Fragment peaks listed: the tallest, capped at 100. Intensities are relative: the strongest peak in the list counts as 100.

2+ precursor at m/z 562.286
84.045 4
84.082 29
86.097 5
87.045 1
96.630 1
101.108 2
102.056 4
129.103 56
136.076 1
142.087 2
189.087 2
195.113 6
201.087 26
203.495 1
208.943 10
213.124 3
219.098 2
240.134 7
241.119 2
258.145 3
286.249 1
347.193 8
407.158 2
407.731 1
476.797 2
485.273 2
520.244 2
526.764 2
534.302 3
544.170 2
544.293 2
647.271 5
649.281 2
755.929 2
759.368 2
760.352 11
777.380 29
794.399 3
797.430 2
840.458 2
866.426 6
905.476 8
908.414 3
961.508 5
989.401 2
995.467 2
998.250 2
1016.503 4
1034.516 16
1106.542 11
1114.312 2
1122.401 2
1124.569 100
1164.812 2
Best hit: KEYENLKEA (0.99)
Chemical formula: C49H78N12O18
Theoretical neutral mass: 1122.5557 Da
Bond coverage: 5 of 8
Organism: Homo sapiens
Residues whose order the peaks leave open: Y3-L6
Annotated peaks: {"777.380": "b6", "84.082": "K-NH3 immonium", "201.087": "y2-H2O", "1034.516": "b8", "760.352": "b6-NH3", "347.193": "y3", "905.476": "b7", "240.134": "b2-H2O", "866.426": "y7", "647.271": "b5-NH3", "86.097": "L/I immonium", "84.045": "E-H2O immonium", "102.056": "E immonium", "1016.503": "b8-H2O", "258.145": "b2", "995.467": "y8", "759.368": "b6-H2O", "407.158": "internal YEN", "101.108": "a1", "219.098": "y2", "485.273": "internal ENLK", "241.119": "b2-NH3", "520.244": "internal YENL", "136.076": "Y immonium"}

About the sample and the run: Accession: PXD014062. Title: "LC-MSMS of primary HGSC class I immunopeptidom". The sample was obtained from Homo sapiens. Conditions of this sample: material: ovarian tumor tissue; clinical group: high-grade serous ovarian carcinoma; extract: MHC class I immunoprecipitated peptides (W6/32). Data were acquired on peptides that had not been treated with a protease. The peptides were measured on Q Exactive HF.